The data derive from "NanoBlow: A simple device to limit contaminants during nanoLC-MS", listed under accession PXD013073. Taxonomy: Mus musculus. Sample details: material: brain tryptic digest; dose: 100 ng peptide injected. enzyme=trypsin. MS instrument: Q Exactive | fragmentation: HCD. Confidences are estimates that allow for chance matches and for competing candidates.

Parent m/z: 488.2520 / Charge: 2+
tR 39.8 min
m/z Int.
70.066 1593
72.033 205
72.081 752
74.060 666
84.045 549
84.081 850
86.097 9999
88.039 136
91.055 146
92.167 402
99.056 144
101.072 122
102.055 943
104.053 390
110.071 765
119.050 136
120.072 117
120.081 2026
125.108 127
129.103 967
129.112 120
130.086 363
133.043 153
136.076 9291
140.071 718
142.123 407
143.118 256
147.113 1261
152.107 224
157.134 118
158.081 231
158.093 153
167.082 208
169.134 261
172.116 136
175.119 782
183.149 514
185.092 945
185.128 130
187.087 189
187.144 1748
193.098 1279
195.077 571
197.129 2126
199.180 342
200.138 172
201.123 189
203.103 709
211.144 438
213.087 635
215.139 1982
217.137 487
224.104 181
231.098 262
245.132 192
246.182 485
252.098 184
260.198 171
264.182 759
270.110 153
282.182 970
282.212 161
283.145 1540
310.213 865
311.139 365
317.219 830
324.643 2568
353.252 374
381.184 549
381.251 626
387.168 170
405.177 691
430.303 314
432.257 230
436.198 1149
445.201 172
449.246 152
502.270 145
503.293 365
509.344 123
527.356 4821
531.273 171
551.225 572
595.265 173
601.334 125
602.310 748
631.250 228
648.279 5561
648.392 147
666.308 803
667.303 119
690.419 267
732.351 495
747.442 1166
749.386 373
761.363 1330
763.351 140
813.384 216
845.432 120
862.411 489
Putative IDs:
* LTLPDTC(+57.02)R - 0.99
Modified residues: carbamidomethylation on C7; Mass error: +4.0 ppm; Matched intensity: 40%; Bond coverage: 6 of 7; From protein: AP-3 complex subunit beta-2 (Ap3b2, Q9JME5); Residues: 999-1006; Protein's organism: Mus musculus; Order not shown by the fragments: T6-C7
Assigned peaks: 70.066 = imm P, 74.060 = imm T, 86.097 = imm L/I, 88.039 = imm D, 133.043 = imm C(cam), 158.093 = y1-NH3, 175.119 = y1, 187.144 = a2, 197.129 = b2-H2O, 215.139 = b2, 310.213 = b3-H2O, 324.643 = y5++, 381.184 = y6++, 436.198 = y3, 551.225 = y4, 631.250 = y5-NH3, 648.279 = y5, 761.363 = y6, 862.411 = y7